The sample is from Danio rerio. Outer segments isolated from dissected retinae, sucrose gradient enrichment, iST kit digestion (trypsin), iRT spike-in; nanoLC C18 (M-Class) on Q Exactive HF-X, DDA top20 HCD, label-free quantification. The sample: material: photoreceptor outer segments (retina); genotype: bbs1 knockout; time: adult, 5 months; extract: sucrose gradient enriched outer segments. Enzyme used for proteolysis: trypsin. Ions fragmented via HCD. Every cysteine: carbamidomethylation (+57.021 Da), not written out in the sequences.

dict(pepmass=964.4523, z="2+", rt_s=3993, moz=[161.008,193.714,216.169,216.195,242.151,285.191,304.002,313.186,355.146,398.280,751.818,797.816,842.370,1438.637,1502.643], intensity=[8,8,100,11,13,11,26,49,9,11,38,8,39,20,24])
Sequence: AIGAIPLM(ox)QGEYM(ox)VDCK
Probability: 60%
Competing matches: something else, probability 40%
Peak labels: 242.151 (b(3)), 285.191 (a(4)), 313.186 (b(4)), 751.818 (y(12) 2+), 1438.637 (y(12)-CH4SO), 1502.643 (y(12))